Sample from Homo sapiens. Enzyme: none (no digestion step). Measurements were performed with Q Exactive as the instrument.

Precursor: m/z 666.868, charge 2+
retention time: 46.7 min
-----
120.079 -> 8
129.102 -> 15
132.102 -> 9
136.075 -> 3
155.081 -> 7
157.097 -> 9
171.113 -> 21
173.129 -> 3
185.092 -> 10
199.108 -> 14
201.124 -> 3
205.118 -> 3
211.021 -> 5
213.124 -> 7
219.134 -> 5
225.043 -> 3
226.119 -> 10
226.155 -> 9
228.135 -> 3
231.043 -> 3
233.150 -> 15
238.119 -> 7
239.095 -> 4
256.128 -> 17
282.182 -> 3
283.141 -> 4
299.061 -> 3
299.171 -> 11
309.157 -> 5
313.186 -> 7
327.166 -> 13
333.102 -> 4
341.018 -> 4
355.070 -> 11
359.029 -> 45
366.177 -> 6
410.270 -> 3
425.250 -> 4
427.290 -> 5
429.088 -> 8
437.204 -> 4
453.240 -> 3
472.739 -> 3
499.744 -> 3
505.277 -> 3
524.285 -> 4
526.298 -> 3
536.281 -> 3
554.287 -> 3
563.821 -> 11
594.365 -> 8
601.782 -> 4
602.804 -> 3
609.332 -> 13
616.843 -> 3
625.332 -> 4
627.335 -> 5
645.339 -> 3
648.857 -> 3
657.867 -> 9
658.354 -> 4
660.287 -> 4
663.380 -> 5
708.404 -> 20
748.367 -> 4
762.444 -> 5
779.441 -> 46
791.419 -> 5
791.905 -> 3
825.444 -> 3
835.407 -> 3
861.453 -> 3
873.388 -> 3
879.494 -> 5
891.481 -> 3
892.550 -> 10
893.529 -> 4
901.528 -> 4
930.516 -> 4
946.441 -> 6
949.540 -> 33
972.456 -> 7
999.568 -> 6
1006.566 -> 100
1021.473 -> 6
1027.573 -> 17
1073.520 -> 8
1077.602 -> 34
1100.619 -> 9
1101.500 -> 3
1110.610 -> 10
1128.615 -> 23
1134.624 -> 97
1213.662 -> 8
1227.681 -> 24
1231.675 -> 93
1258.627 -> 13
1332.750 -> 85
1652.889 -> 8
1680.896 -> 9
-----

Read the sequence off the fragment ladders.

Converting the precursor at m/z 666.868 (2+) to neutral mass gives 1331.721 Da.

y ladder (C-terminus first), start = water + proton (19.018):
y2 205.118: +186.100 = perhaps S + V (order unknown)
y4 453.240: +248.122 = perhaps F + T (order unknown)
y5 609.332: +156.092 = R
y6 708.404: +99.072 = V
y7 779.441: +71.037 = A
y9 949.540: +170.099 = perhaps A + V, or G + L/I (order unknown)
y10 1006.566: +57.026 = G
y11 1077.602: +71.036 = A
y12 1134.624: +57.022 = G
y13 1231.675: +97.051 = P
Final y -> MH+: 101.05 = T

b series, read from the N-terminus, beginning at a proton (1.007):
b2 199.108: +198.101 = perhaps P + T (order unknown)
b3 256.128: +57.020 = G
b4 327.166: +71.038 = A
b 554.287: +227.121 = perhaps A + R, or L/I + N, or Q + V (order unknown)
b 625.332: +71.045 = A
b 1128.615: +503.283 = a stretch of undetermined residues
b 1227.681: +99.066 = V
From the last b ion to the whole peptide (MH+ - H2O): 87.04 = S

Reading, N- to C-terminus: TPGAG[170.099 Da]AVR[248.122 Da]VS (unresolved stretches are given as masses).

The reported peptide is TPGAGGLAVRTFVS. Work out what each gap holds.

Gap 170.099 -> GL (170.106)
Gap 248.122 -> TF (248.116)
Total: 1331.720 Da calculated, 1331.721 Da from the precursor.

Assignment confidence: 99%
Peak assignments: 120.079 = immonium F | 155.081 = int PG | 171.113 = a2 | 199.108 = b2 | 205.118 = y2 | 226.119 = int PGA | 228.135 = a3 | 238.119 = b3-H2O | 256.128 = b3 | 283.141 = int PGAG | 299.171 = a4 | 309.157 = b4-H2O | 327.166 = b4 | 366.177 = b5-H2O | 453.240 = y4 | 526.298 = a7 | 536.281 = b7-H2O | 554.287 = b7 | 609.332 = y5 | 625.332 = b8 | 657.867 = precursor-H2O²⁺ | 658.354 = precursor-NH3²⁺ | 708.404 = y6 | 779.441 = y7 | 949.540 = y9 | 1006.566 = y10 | 1077.602 = y11 | 1100.619 = a12 | 1110.610 = b12-H2O | 1128.615 = b12 | 1134.624 = y12 | 1213.662 = y13-H2O | 1227.681 = b13 | 1231.675 = y13